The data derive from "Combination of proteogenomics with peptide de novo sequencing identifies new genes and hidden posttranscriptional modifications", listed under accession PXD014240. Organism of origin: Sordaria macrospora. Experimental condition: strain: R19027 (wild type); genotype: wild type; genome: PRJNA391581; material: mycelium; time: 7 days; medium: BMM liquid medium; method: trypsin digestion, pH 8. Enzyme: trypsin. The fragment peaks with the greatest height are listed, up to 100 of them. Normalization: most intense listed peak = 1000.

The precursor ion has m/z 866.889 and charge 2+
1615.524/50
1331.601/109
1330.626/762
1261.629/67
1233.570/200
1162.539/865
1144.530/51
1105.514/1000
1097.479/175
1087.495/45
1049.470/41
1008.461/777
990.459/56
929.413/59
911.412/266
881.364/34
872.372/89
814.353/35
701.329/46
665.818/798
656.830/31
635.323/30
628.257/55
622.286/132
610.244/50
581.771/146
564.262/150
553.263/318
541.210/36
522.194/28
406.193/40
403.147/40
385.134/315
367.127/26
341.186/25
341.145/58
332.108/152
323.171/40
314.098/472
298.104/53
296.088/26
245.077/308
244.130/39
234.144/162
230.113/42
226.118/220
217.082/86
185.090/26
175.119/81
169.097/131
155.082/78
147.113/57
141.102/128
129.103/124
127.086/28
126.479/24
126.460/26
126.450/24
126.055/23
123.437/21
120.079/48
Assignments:
- 147.113: y(1) +K
- 234.144: y(2) +S
- 406.193: y(4) +GD
- 564.262: y(6) +SA
- 814.353: y(8) +SY
- 911.412: y(9) +P
- 1008.461: y(10) +P
- 1105.514: y(11) +P
- 553.263: y(11)²⁺
- 1162.539: y(12) +G
- 581.771: y(12)²⁺
- 1233.570: y(13) +A
- 1330.626: y(14) +P
- 665.818: y(14)²⁺
- 701.329: y(15)²⁺ +A
- 245.077: b(2) +DE
- 332.108: b(3) +S
- 403.147: b(4) +A
- 628.257: b(7) +PAG
- 129.103: y(1)-H2O
- 990.459: y(10)-H2O
- 1087.495: y(11)-H2O
- 1144.530: y(12)-H2O
- 314.098: b(3)-H2O
- 385.134: b(4)-H2O
- 610.244: b(7)-H2O
- 217.082: a(2)
- 127.086: int GP-CO
- 141.102: int AP-CO
- 155.082: int GP
- 169.097: int AP
- 185.090: int PS
- 226.118: int PAG
- 323.171: int PAGP
Shortlist:
1. DESAPAGPPPSYSAGDSK | 0.99
PTMs: none; Molecular formula: C73H109N19O30; Monoisotopic mass: 1731.7588 Da; Bonds covered: 13 of 17; Source protein: WW domain-containing protein (SMACR_02378, A0A8S8ZMV2); Position in protein: 55-72; Protein's organism: Sordaria macrospora